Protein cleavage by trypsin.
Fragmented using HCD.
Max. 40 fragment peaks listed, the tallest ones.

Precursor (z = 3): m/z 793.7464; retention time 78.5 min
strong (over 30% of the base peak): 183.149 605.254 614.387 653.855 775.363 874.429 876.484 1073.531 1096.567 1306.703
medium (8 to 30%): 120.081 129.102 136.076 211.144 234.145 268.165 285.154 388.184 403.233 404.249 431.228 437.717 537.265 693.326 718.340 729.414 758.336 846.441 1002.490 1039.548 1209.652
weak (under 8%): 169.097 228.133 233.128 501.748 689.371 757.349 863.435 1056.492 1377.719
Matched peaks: y2 (234.145); y4 (404.249); y6 (614.387); y7 (729.414); y8 (876.484); y9 (1039.548); y10 (1096.567); y11 (1209.652); y12 (1306.703); y12 2+ (653.855); y13 2+ (689.371); b5 (605.254); b6 (718.340); b7 (775.363); b8 (874.429); b9 (1002.490); b10 (1073.531); y1-H2O (129.102); b7-H2O (757.349); b7-NH3 (758.336); b10-NH3 (1056.492); a8 (846.441); AP internal (169.097); PL-CO internal (183.149); PL internal (211.144); VQ internal (228.133); PLG internal (268.165); GVQ internal (285.154); PLGY internal (431.228); PLGYFD internal (693.326); immonium F (120.081); immonium Y (136.076)
Top candidate: AFE[Methyl]NELGVQAPLGYFDPLGLSK - 35% / AFENE[Methyl]LGVQAPLGYFDPLGLSK - 35%